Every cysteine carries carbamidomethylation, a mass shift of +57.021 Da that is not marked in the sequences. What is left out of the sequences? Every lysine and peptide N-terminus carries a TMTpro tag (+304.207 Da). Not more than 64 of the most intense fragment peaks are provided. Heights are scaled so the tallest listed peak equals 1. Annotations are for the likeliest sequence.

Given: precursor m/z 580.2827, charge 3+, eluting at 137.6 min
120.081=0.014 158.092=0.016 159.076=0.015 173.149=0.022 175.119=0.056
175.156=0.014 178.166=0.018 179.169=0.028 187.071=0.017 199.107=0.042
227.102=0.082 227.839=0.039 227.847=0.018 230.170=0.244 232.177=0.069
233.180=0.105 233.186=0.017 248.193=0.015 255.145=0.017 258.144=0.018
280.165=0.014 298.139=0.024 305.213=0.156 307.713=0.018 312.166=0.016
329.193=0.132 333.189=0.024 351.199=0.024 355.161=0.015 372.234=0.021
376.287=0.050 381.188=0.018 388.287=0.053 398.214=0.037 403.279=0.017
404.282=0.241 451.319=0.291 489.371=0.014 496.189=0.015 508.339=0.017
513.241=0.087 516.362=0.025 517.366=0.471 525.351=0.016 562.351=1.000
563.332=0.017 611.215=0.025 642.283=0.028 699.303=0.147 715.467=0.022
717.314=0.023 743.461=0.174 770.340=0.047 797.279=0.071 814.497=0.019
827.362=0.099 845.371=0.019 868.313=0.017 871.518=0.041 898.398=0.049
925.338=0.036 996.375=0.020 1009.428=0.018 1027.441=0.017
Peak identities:
517.366 b(2)
404.282 b(1)
743.461 b(4)
305.213 cleaved tag
699.303 y(7)-H3PO4
329.193 y(3)
827.362 y(9)-H3PO4
513.241 y(5)-H3PO4
227.102 int. PE
797.279 y(7)
175.119 y(1)
376.287 a(1)
898.398 y(10)-H3PO4
770.340 y(8)-H3PO4
199.107 int. PE-CO
871.518 b(6)
398.214 y(4)-H3PO4
925.338 y(9)
642.283 y(6)-H3PO4
611.215 y(5)
298.139 int. PEA
715.467 a(4)
996.375 y(10)
814.497 b(5)
1027.441 y(11)-H3PO4
187.071 int. GE
868.313 y(8)
312.166 y(3)-NH3
158.092 y(1)-NH3
355.161 int. PEAG
159.076 int. GE-CO
496.189 y(4)
489.371 a(2)
Best hit: VLPEAGAGEDS[Phospho]PGR
Estimated probability: 99%
Mods: phosphorylation on S11; Calculated monoisotopic mass: 1737.8259 Da; Share of listed intensity explained: 51%; Cleavages seen: 10 of 13; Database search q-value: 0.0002; From protein: THAP domain-containing protein 3 (THAP3, Q8WTV1); Protein positions: 112-125; Taxon: Homo sapiens

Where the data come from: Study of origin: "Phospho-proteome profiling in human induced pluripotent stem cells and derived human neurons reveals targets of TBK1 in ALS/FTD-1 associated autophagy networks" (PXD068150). Derived from Homo sapiens. The sample: method: TMTpro 18-plex, Orbitrap HCD MS2. Digestion: trypsin. The spectra were recorded with HCD fragmentation.